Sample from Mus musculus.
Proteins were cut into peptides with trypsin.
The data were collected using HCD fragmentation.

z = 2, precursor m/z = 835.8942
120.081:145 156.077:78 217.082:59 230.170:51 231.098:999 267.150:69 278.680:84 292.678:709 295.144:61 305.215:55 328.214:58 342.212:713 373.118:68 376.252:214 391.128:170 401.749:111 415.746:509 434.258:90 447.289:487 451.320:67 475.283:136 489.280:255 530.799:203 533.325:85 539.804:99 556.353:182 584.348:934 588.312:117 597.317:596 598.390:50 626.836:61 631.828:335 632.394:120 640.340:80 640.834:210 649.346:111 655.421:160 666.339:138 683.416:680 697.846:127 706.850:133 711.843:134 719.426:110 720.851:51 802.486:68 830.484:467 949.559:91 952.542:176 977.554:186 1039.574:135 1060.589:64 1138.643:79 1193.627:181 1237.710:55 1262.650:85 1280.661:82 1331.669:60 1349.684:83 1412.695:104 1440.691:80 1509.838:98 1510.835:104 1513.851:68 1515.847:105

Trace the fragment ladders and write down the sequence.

The precursor at m/z 835.8942 with charge 2+ has a neutral mass of 1669.774 Da.

Beginning at a proton (1.007), read the b ions from the N-terminus:
b1 376.252: +375.245 = A with the terminal +304.21
b2 447.289: +71.037 = A
b3 584.348: +137.059 = H
b4 683.416: +99.068 = V
b5 830.484: +147.068 = F
b6 977.554: +147.070 = F
b8 1193.627: +216.073 = a gap that may be D + T, or E + S (this step gives no order)
b9 1280.661: +87.034 = S
b10 1440.691: +160.030 = C(+57.02)
Going from the last b ion to the whole peptide (MH+ minus water): 212.08 = a gap that may be D + P (this step gives no order)

From these steps alone: [+304.2071]-AAHVFF[gap 216.073]SC[+57.0215][gap 212.08].

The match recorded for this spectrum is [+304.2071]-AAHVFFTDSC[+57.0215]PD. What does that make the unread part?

Gap 216.073 -> TD (216.075)
Gap 212.08 -> PD (212.080)
The peptide's calculated mass is 1669.773 Da.

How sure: near certain
Ion assignments:
  231.098 y2+
  391.128 y3+
  376.252 b1+
  447.289 b2+
  584.348 b3+
  683.416 b4+
  830.484 b5+
  977.554 b6+
  489.280 b6++
  539.804 b7++
  1193.627 b8+
  597.317 b8++
  1280.661 b9+
  640.834 b9++
  1440.691 b10+
  720.851 b10++
  373.118 y3-H2O+
  1060.589 b7-H2O+
  530.799 b7-H2O++
  588.312 b8-H2O++
  1262.650 b9-H2O+
  631.828 b9-H2O++
  711.843 b10-H2O++
  556.353 a3+
  655.421 a4+
  802.486 a5+
  949.559 a6+
  1412.695 a10+
  217.082 internal TD
  267.150 internal FF-CO
  295.144 internal FF
  120.081 immonium F
  305.215 cleaved tag